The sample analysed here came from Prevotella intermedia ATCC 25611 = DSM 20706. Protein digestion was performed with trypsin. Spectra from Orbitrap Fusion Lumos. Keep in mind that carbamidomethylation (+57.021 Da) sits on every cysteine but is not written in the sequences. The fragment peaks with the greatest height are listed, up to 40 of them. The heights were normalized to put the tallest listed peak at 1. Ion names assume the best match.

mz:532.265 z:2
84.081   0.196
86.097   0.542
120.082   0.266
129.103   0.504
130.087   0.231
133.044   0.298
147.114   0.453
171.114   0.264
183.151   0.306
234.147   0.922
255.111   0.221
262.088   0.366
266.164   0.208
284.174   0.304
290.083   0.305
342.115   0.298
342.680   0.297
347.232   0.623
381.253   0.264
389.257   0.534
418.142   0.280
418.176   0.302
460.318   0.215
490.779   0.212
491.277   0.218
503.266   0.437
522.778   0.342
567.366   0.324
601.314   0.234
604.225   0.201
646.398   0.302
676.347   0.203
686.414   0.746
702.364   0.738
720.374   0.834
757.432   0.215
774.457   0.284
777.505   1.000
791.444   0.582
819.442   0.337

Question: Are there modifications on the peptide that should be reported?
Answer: No, none to report.

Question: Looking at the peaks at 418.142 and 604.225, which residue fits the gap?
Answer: A difference of 186.083 is observed; it matches tryptophan (W), residue mass 186.079.

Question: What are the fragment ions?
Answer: 84.081 -> immonium K-17, 86.097 -> immonium L/I, 129.103 -> y1-18, 130.087 -> y1-17, 133.044 -> a1, 147.114 -> y1, 234.147 -> y2, 262.088 -> a2, 290.083 -> b2, 347.232 -> y3, 418.142 -> b3, 460.318 -> y4, 604.225 -> b4, 646.398 -> y5, 757.432 -> y6-17, 774.457 -> y6

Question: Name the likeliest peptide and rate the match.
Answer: CEQWIISK, 0.99